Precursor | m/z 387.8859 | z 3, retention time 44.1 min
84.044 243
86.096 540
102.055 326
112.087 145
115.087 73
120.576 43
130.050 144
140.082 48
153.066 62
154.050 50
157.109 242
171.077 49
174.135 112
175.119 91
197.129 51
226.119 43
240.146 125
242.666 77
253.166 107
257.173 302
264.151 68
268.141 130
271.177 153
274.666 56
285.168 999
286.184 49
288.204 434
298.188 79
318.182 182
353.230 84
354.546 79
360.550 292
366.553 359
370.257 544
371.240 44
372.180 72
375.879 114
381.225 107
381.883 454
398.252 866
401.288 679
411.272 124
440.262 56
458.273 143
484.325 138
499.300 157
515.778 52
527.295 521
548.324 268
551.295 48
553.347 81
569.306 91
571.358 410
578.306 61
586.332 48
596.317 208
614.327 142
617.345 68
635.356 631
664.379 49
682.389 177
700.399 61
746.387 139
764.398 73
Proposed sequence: RQLESM[Oxidation]IRL - 99%
Molecular formula: C48H88N16O15S
Intensity explained: 78%
Backbone bonds with an ion: 7 of 8
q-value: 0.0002
Protein: DNA replication licensing factor MCM6 (MCM6, Q14566)
Position in protein: 619-627
Residues whose order the peaks leave open: R1-Q2
Fragment annotation: 84.044 (immonium E-H2O), 86.096 (immonium L/I), 102.055 (immonium E), 112.087 (immonium R-NH3), 242.666 (y4-CH4SO 2+), 257.173 (a2), 264.151 (b4 2+), 268.141 (b2-NH3), 271.177 (y2-NH3), 274.666 (y4 2+), 285.168 (b2), 286.184 (y5-CH4SO 2+), 288.204 (y2), 318.182 (y5 2+), 366.553 (prec-CH4SO 3+), 370.257 (a3), 372.180 (b6-H2O 2+), 381.225 (b3-NH3), 381.883 (prec-H2O 3+), 398.252 (b3), 401.288 (y3), 484.325 (y4-CH4SO), 499.300 (a4), 515.778 (b8 2+), 527.295 (b4), 548.324 (y4), 571.358 (y5-CH4SO), 586.332 (a5), 596.317 (b5-H2O), 614.327 (b5), 617.345 (y5-H2O), 635.356 (y5), 700.399 (y6-CH4SO), 746.387 (y6-H2O), 764.398 (y6)

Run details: Sample species: Homo sapiens. Conditions of this sample: run type: fraction series; strain: SK-N-MC expressing HLA-A*02:01; material: cells; health: Ewing sarcoma; treatment: interferon gamma; dose: 100 IU/mL; time: 24 h; extract: HLA class I peptides (bb7.2 immunoprecipitation); fraction: 4. The peptides went into the measurement without being digested by a protease. Peptides were fragmented with HCD and the spectra were recorded on Orbitrap Fusion.